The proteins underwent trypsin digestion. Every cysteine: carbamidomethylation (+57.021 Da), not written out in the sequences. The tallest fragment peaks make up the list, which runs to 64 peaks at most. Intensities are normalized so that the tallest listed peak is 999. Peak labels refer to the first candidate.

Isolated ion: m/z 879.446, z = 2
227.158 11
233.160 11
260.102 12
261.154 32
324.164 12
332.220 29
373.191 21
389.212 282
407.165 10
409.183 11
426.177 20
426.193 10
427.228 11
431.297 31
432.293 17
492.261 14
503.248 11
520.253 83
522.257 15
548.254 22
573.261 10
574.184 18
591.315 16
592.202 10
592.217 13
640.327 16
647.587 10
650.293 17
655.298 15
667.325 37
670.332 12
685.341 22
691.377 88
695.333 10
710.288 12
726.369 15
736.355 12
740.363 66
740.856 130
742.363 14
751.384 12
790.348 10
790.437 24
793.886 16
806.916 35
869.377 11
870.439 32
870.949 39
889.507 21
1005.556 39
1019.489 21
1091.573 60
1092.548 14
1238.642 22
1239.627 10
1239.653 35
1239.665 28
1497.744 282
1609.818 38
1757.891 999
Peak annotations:
parent+: 1757.891
b3+: 389.212
y13+: 1497.744
y13-NH3++: 740.856
y6+: 691.377
b4+: 520.253
y13-H2O++: 740.363
y10+: 1091.573
parent-NH3++: 870.949
b5+: 667.325
b2+: 261.154
parent-H2O++: 870.439
y4+: 431.297
y7+: 790.437
y11+: 1238.642
y12++: 685.341
y8+: 889.507
IQM internal: 373.191
b5-NH3+: 650.293
a4+: 492.261
QM internal: 260.102
b6-H2O+: 736.355
b7+: 869.377
a2+: 233.160
Peptide: FIQMFSDVVMEVGKK [high]
Mods: none; Monoisotopic mass: 1756.8892 Da; Explained intensity: 79%; Bonds covered: 8 of 14; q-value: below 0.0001